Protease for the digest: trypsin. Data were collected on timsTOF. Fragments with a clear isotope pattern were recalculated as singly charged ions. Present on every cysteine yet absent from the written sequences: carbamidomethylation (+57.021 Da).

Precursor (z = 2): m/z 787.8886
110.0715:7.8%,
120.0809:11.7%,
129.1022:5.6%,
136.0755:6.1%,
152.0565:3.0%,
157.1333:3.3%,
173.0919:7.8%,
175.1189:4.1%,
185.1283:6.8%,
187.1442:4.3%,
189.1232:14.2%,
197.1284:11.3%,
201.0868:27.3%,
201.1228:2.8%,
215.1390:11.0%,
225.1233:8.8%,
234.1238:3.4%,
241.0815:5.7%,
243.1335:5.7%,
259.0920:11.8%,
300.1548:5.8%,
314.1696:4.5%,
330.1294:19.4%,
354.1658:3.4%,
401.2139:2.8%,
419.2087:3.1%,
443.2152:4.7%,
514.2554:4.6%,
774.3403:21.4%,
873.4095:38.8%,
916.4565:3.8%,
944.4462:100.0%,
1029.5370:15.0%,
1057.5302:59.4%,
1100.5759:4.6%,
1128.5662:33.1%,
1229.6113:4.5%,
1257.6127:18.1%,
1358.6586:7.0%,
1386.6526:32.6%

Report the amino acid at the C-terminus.
G (glycine).

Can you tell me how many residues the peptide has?
The peptide is 14 residues long.

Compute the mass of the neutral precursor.
The value is 1573.763 Da, the product of (m/z − 1.00728) and 2.

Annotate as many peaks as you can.
y(2) +LG 189.12 | b(6) 774.34 | b(7) +V 873.41 | b(8) +A 944.45 | b(9) +I 1057.53 | b(10) +A 1128.57 | b(11) +E 1257.61 | b(12) +E 1386.65 | y(3)-H2O 300.15 | a(8) 916.46 | a(9) 1029.54 | a(10) 1100.58 | a(11) 1229.61 | a(12) 1358.66 | AI-CO internal 157.13 | AE-CO internal 173.09 | AI internal 185.13 | AE internal 201.09 | EL-CO internal 215.14 | EL-H2O internal 225.12 | EE-H2O internal 241.08 | EL internal 243.13 | EE internal 259.09 | IAE internal 314.17 | AEE internal 330.13 | IAEE internal 443.22 | Imm-F 120.08

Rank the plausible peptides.
1) RDFPEEVAIAEELG	firm